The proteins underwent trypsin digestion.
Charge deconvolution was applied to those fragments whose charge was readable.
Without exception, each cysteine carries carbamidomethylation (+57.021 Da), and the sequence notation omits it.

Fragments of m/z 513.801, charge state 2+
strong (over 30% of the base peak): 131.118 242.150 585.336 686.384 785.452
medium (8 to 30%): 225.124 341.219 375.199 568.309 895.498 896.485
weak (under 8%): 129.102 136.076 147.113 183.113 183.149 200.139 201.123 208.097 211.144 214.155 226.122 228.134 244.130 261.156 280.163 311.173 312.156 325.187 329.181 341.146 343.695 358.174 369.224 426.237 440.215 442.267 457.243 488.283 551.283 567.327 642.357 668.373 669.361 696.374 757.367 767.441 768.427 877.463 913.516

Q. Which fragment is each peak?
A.
- y1 +K, 147.113
- y2 +N, 261.156
- y3 +N, 375.199
- y4 +L, 488.283
- y5 +P, 585.336
- y6 +T, 686.384
- y6++, 343.695
- y7 +V, 785.452
- y8 +Q, 913.516
- b2 +LQ, 242.150
- b3 +V, 341.219
- b4 +T, 442.267
- y1-H2O, 129.102
- y2-NH3, 244.130
- y3-NH3, 358.174
- y5-NH3, 568.309
- y6-H2O, 668.373
- y6-NH3, 669.361
- y7-H2O, 767.441
- y7-NH3, 768.427
- y8-H2O, 895.498
- y8-NH3, 896.485
- b2-NH3, 225.124
- a2, 214.155
- int(VT-H2O), 183.113
- int(PL-CO), 183.149
- int(QV-CO), 200.139
- int(VT), 201.123
- int(PL), 211.144
- int(QV), 228.134
- int(QVT-H2O), 311.173
- int(PLN), 325.187
- int(QVT), 329.181
- int(QVTP), 426.237

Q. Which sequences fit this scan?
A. LQVTPLNNK
Reliability: 99%

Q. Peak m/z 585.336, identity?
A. The signal at m/z 585.336 is annotated y5: the last 5 residues (PLNNK), charge 1+.

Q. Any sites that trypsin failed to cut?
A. Missed cleavages: none.

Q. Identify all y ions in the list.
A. y1, y2, y3, y4, y5, y6, y7 and y8.